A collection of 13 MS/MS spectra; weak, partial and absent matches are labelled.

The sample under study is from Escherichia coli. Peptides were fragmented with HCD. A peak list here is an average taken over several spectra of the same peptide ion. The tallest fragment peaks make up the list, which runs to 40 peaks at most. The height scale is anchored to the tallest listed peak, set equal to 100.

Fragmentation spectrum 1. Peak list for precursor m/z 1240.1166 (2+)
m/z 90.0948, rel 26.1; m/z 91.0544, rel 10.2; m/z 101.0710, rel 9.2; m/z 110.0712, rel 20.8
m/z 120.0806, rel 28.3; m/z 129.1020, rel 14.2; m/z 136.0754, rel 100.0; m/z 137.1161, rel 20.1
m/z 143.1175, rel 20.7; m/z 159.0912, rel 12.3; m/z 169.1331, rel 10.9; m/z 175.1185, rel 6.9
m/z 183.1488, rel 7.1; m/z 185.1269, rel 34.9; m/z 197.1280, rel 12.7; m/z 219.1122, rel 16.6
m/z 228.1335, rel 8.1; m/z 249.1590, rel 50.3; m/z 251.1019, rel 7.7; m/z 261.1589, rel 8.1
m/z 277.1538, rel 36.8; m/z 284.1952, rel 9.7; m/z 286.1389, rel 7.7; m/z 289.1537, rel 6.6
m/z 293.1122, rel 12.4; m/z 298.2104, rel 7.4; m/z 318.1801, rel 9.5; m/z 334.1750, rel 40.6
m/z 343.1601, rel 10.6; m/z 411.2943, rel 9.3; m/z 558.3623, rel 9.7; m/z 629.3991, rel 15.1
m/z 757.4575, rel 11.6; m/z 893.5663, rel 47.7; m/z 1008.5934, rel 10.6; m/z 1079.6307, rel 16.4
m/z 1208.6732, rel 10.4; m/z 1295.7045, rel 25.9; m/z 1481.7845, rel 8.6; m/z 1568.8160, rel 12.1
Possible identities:
#1 YLGIGDYESWSEADK[+8.0142]QAFLIR[+10.0083], 0.99
PTMs: a heavy SILAC label on K15 and a heavy SILAC label on R21
Matched peaks: y1 (185.13), y2 (298.21), y3 (411.29), y4 (558.36), y5 (629.40), y6 (757.46), y7 (893.57), y8 (1008.59), y9 (1079.63), y10 (1208.67), y11 (1295.70), y12 (1481.78), y13 (1568.82), b2 (277.15), b3 (334.18), a2 (249.16), int. AF (219.11), int. GIG (228.13), int. FL (261.16), int. LGI (284.20), int. IGD (286.14), int. YE (293.11), int. GIGD (343.16), Q immonium (101.07), F immonium (120.08), Y immonium (136.08), W immonium (159.09)

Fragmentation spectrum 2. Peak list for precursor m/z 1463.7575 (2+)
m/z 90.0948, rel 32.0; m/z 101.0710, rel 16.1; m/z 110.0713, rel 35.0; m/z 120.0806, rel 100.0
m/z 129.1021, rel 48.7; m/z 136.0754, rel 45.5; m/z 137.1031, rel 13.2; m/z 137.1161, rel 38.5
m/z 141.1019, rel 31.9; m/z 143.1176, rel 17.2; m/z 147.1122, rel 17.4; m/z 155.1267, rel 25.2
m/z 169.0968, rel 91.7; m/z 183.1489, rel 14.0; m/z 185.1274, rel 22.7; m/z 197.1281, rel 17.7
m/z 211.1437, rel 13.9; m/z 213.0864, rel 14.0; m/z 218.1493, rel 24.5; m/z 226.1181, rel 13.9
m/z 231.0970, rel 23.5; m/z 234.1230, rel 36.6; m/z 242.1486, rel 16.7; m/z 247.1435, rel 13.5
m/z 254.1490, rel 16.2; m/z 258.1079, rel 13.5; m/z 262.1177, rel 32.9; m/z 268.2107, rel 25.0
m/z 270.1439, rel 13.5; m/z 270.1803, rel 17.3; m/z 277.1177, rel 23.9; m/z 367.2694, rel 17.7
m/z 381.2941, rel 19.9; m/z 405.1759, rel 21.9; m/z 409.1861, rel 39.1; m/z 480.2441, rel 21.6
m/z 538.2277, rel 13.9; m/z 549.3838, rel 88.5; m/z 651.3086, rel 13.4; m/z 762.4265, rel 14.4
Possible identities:
#1 NFFEQLGVPTHLSDYGLDGSSIPALLK[+8.0142], 0.90
PTMs: a heavy SILAC label on K27
Matched peaks: y1 (155.13), y2 (268.21), y3 (381.29), y5 (549.38), b2 (262.12), b3 (409.19), b4 (538.23), y1-H2O (137.12), a2 (234.12), int. PA-CO (141.10), int. PA (169.10), int. IP-CO (183.15), int. AL (185.13), int. VP (197.13), int. IP (211.14), int. QL (242.15), int. GVP (254.15), int. EQ (258.11), int. LGV (270.18), int. FE (277.12), int. FEQ (405.18), int. PTHLSD (651.31), Q immonium (101.07), H immonium (110.07), F immonium (120.08), Y immonium (136.08)

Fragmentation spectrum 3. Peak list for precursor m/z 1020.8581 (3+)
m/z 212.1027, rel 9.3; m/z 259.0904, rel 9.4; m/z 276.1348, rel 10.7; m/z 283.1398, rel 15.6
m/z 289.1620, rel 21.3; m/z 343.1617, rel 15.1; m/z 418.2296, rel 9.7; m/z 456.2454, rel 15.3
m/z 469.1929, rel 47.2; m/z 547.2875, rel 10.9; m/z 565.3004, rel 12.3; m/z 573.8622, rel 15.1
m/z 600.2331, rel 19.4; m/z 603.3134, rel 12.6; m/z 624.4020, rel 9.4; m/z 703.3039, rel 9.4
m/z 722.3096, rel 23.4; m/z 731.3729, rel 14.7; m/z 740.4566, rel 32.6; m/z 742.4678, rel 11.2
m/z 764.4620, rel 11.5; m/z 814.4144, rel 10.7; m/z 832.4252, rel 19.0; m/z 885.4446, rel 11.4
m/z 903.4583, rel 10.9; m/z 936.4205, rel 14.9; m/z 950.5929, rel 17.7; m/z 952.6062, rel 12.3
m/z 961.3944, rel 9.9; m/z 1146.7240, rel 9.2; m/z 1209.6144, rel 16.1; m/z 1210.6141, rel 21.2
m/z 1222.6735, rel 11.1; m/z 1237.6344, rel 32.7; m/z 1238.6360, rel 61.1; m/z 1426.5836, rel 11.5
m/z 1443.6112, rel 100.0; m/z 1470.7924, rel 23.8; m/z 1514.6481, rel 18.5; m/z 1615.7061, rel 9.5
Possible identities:
#1 TELVK[+71.0371]VPLPVVAQTAPEQQEENNADNR, 0.60
#2 something unlisted, 0.40
Matched peaks: y2 (289.16), y8 (961.39), y12 (1443.61), y12++ (722.31), y13 (1514.65), y14 (1615.71), y12-NH3 (1426.58)

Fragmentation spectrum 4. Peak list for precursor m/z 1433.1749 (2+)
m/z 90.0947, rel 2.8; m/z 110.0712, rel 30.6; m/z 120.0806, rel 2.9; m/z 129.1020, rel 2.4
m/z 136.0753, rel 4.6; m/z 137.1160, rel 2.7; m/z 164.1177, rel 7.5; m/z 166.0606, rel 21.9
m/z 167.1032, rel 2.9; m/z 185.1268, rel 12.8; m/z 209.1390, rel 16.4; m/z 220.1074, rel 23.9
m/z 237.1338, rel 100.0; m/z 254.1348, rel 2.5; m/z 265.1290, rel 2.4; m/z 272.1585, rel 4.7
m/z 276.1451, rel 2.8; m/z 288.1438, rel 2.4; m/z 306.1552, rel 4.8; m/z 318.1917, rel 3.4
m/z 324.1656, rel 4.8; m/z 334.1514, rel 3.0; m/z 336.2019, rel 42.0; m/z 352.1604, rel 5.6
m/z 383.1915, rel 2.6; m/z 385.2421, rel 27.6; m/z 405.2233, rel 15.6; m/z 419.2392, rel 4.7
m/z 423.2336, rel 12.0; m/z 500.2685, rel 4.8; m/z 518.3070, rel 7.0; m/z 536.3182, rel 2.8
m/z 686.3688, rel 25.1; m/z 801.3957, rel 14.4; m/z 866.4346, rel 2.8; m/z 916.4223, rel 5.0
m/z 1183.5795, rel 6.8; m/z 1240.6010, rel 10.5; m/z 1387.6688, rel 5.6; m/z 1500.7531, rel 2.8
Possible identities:
#1 VHVSISNEGADTYLF[+0.9840]GPGIDDSVDLSR[+0.9840], 0.30
#2 VHVSISN[+0.9840]EGADTYLF[+0.9840]GPGIDDSVDLSR, 0.25
#3 something unlisted, 0.45
Matched peaks under the best match: b2 (237.13), b3 (336.20), b4 (423.23), b5 (536.32), b8 (866.43), b3-H2O (318.19), b4-H2O (405.22), b5-H2O (518.31), a2 (209.14), int. HVS-H2O (306.16), int. HVS (324.17), int. PGID (383.19), H immonium (110.07), F immonium (120.08), Y immonium (136.08)

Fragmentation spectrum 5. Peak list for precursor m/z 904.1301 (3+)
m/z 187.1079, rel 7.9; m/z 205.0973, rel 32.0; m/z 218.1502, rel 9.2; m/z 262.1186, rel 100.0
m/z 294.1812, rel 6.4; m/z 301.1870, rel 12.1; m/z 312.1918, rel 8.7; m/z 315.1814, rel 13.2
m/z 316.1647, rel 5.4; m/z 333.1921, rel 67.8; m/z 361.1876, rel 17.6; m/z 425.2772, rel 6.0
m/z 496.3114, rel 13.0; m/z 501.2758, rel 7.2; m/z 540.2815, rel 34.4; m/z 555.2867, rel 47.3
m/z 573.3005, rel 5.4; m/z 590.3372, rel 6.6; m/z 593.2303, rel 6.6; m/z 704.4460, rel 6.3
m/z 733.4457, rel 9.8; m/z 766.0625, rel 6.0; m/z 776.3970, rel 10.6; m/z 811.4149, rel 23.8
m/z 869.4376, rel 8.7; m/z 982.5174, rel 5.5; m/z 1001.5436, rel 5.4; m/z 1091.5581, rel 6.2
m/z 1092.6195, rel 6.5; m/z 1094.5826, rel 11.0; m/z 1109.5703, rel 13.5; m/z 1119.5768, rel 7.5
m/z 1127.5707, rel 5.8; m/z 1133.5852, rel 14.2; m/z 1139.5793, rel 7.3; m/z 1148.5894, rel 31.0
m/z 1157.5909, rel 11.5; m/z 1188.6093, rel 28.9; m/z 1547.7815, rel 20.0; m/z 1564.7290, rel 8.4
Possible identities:
#1 GFGVPTLIAVHPENDPK[+162.0528]GEGMAIAK, 0.90
PTMs: a hexose on K17
Matched peaks: y2 (218.15), y6 (590.34), y8 (776.40), b2 (205.10), b3 (262.12), b4 (361.19), b11 (1092.62), b15 (1547.78), a4 (333.19), int. PTL-H2O (294.18), int. PTL (312.19), int. MAI (316.16), int. PTLI (425.28), int. PTLIA (496.31)

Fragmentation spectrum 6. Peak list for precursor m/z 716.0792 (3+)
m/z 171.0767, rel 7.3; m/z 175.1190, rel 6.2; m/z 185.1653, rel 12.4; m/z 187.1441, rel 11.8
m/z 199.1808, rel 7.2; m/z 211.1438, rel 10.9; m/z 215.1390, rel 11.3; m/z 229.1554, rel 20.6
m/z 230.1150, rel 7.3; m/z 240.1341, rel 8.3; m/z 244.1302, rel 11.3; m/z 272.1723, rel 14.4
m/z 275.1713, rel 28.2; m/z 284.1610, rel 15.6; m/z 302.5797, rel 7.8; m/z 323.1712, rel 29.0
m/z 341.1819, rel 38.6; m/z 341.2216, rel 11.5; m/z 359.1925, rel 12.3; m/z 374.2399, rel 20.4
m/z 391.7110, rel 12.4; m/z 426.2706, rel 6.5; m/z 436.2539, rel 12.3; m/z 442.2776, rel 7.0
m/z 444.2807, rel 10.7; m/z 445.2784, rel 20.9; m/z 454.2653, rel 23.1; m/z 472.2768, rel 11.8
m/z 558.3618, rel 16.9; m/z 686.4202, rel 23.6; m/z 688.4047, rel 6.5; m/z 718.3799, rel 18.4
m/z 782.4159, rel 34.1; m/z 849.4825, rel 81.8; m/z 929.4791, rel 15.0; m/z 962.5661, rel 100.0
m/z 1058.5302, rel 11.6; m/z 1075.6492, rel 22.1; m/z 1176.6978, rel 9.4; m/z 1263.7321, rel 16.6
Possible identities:
#1 NIEVTRGISTILYQLAVGAK, 0.99
PTMs: none
Matched peaks: y3 (275.17), y4 (374.24), y5 (445.28), y6 (558.36), y7 (686.42), y8 (849.48), y9 (962.57), y10 (1075.65), y11 (1176.70), y12 (1263.73), int. TI-CO (187.14), int. TI (215.14), int. LAVG (341.22), int. GIST (359.19)

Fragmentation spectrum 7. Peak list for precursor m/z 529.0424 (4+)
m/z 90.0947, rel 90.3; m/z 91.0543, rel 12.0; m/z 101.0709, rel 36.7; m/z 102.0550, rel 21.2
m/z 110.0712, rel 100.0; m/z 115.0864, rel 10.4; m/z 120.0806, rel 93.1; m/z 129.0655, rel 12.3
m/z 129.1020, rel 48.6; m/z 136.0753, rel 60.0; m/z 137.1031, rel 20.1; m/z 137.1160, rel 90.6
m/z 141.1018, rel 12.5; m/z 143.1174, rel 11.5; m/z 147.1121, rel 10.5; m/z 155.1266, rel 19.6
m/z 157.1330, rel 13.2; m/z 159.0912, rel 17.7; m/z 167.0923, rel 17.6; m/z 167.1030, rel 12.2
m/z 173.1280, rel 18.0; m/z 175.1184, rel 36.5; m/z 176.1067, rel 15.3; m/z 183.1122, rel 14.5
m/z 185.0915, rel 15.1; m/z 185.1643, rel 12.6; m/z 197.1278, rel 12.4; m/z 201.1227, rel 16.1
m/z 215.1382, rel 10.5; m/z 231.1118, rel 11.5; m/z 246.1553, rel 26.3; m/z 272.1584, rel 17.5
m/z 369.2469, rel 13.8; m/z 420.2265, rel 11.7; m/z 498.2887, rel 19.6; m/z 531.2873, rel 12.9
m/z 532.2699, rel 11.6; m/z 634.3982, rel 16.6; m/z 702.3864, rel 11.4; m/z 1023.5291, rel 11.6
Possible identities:
#1 QNLAQVERTPDQVK[+8.0142]EIAR[+10.0083], 0.60
#2 something unlisted, 0.40
Matched peaks: y3 (369.25), y4 (498.29), y5 (634.40), b9-NH3 (1023.53), a1 (101.07), E immonium (102.06)

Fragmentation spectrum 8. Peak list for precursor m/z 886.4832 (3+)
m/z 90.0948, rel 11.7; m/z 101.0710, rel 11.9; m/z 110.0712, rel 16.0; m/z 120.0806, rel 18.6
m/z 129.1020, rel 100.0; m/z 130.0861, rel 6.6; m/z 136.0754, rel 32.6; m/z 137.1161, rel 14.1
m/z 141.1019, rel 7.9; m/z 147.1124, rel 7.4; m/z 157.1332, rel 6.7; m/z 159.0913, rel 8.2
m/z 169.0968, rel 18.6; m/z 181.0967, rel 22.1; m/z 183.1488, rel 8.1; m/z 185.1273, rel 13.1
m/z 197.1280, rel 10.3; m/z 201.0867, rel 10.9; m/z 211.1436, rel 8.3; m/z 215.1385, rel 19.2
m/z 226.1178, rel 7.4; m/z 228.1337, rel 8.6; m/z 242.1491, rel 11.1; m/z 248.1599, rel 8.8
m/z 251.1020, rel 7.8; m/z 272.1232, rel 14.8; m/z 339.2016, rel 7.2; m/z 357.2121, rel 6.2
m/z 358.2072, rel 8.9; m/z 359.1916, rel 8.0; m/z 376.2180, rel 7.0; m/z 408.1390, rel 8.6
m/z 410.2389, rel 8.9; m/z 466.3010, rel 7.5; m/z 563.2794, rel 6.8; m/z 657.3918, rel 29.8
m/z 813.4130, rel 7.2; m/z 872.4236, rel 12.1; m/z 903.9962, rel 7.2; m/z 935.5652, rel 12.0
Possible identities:
#1 ELKLDYELK[+8.0142]PMDFSGIIPALQTK, 0.60
#2 something unlisted, 0.40
Matched peaks: y1 (147.11), y2 (248.16), y3 (376.22), y6 (657.39), y1-H2O (129.10), y1-NH3 (130.09), y3-H2O (358.21), y3-NH3 (359.19), b4-H2O (466.30), a2 (215.14), int. KLD (357.21), int. DYE (408.14), int. PALQ (410.24), Q immonium (101.07), F immonium (120.08), Y immonium (136.08)

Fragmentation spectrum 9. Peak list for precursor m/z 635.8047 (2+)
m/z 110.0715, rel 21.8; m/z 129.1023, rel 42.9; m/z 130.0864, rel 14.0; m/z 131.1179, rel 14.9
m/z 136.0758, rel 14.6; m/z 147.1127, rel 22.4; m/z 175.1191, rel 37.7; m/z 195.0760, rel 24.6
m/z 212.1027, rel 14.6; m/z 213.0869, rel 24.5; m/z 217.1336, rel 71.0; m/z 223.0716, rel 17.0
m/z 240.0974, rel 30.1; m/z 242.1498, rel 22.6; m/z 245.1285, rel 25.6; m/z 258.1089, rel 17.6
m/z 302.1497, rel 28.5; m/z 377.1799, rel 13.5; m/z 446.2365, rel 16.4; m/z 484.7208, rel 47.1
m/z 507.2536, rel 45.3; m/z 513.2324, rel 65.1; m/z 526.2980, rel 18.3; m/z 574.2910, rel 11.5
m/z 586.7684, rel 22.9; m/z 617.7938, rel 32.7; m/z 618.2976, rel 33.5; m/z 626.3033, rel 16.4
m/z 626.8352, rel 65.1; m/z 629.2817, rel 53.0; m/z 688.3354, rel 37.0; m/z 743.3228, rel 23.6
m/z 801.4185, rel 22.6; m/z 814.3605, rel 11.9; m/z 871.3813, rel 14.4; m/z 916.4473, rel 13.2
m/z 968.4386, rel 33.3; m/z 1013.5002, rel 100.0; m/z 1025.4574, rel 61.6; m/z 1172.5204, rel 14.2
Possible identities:
#1 [+42.0106]-QSPDINQGVDR, 0.99
PTMs: acetylation on the N-terminus
Matched peaks: y1 (175.12), y4 (446.24), y5 (574.29), y6 (688.34), y7 (801.42), y8 (916.45), y9 (1013.50), y9++ (507.25), b2 (258.11), b2-H2O (240.10)

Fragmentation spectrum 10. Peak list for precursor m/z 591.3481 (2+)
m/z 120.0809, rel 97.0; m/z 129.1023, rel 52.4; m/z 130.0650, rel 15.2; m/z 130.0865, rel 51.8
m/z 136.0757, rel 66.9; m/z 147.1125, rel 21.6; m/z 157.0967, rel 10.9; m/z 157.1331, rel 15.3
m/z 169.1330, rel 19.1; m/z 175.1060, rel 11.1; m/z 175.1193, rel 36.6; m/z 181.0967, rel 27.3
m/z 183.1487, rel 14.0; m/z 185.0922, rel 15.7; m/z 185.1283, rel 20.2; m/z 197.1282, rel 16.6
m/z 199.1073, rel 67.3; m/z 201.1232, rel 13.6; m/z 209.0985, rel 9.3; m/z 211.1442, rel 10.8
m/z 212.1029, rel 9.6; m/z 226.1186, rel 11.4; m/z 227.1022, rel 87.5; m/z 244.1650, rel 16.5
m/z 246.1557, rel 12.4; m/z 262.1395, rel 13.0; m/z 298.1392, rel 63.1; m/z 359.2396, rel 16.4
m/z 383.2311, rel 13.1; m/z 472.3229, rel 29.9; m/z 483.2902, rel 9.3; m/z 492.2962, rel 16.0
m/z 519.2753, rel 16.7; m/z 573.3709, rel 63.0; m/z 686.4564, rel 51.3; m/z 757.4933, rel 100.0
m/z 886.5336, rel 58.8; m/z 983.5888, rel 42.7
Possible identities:
#1 [+27.9949]-VAPEALTLLAR, 0.99
PTMs: formylation on the N-terminus
Matched peaks: y1 (175.12), y2 (246.16), y3 (359.24), y4 (472.32), y5 (573.37), y6 (686.46), y7 (757.49), y8 (886.53), y9 (983.59), y9++ (492.30), b2 (199.11), y9-H2O++ (483.29), b2-H2O (181.10), int. AL-CO (157.13), int. AL (185.13), int. PE (227.10), int. APE (298.14)

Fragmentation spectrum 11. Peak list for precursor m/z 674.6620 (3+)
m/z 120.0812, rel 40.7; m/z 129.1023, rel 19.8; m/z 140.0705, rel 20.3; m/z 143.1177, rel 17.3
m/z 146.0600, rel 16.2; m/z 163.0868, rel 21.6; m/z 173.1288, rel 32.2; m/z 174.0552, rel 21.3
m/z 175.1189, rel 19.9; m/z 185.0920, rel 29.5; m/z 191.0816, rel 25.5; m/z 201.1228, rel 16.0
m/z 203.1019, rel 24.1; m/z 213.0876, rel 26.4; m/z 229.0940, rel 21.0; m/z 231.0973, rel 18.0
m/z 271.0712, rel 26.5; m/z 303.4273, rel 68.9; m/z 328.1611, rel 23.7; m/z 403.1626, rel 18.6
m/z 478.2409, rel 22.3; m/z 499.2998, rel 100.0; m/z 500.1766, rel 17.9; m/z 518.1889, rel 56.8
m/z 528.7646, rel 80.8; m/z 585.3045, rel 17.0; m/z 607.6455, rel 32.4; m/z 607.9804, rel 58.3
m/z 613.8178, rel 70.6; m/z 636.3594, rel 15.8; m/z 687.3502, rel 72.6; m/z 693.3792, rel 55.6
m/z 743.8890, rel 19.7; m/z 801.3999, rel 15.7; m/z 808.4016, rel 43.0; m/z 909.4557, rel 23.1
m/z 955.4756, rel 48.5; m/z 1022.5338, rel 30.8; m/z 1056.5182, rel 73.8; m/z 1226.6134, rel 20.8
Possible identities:
#1 ETW[+3.9949]DLFGITFDGHPNLR, 0.99
PTMs: oxidation to kynurenine on W3
Matched peaks: y1 (175.12), y4 (499.30), y5 (636.36), y6 (693.38), y7 (808.40), y8 (955.48), y8++ (478.24), y9 (1056.52), y9++ (528.76), y10++ (585.30), y11 (1226.61), y11++ (613.82), y12++ (687.35), y13++ (743.89), y14++ (801.40), b2 (231.10), b2-H2O (213.09), b3-H2O (403.16), b4-H2O (518.19), a2 (203.10), F immonium (120.08)

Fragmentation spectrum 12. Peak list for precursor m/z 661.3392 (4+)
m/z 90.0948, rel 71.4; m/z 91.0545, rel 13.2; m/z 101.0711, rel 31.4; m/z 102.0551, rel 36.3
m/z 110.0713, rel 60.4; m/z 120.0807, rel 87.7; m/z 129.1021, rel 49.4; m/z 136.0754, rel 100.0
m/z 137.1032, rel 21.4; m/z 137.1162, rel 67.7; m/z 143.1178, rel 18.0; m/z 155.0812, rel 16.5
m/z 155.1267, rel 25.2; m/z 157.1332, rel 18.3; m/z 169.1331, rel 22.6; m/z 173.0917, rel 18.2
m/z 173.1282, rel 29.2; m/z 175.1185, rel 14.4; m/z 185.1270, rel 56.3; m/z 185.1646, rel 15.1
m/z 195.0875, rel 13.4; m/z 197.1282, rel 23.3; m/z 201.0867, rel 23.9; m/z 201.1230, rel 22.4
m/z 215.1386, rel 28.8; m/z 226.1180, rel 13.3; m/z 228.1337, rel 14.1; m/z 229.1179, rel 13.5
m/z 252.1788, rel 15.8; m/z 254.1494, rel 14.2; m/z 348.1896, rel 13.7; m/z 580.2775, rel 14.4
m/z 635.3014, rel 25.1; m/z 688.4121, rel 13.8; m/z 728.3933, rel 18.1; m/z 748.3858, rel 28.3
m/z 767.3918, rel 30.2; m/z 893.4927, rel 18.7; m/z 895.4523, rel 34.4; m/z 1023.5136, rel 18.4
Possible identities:
#1 IAGHHSQEIDAILGYEYGPVAVHR[+10.0083], 0.60
#2 something unlisted, 0.40
Matched peaks: y6 (688.41), b2 (185.13), b11++ (580.28), y7-NH3 (728.39), a2 (157.13), int. GPV (254.15), Q immonium (101.07), E immonium (102.06), H immonium (110.07), Y immonium (136.08)

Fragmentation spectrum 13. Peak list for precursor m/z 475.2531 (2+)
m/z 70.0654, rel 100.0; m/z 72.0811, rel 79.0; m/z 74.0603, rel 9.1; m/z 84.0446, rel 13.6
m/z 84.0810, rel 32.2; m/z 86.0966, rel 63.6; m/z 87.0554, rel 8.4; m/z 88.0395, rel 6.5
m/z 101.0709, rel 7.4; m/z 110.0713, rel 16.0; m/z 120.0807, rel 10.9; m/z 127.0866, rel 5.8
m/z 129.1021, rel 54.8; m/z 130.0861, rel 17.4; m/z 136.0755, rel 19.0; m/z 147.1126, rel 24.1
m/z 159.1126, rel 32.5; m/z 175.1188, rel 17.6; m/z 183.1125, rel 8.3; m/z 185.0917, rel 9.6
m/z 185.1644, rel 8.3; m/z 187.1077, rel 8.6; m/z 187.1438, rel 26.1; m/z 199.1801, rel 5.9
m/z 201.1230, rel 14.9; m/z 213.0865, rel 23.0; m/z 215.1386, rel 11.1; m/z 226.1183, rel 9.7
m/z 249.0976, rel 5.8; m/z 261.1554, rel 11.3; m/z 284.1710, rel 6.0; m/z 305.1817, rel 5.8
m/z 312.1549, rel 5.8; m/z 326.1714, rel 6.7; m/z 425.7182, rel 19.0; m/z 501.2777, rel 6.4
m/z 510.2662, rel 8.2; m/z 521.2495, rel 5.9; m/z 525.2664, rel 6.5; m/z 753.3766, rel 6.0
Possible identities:
#1 VPDLTYNK, 0.99
PTMs: none
Matched peaks: y1 (147.11), y2 (261.16), y4 (525.27), y6 (753.38), y7++ (425.72), b3 (312.15), y1-H2O (129.10), y1-NH3 (130.09), int. PD-CO (185.09), int. LT-CO (187.14), int. PD (213.09), int. LT (215.14), int. PDL (326.17), P immonium (70.07), V immonium (72.08), T immonium (74.06), K-NH3 immonium (84.08), L/I immonium (86.10), N immonium (87.06), D immonium (88.04), Y immonium (136.08)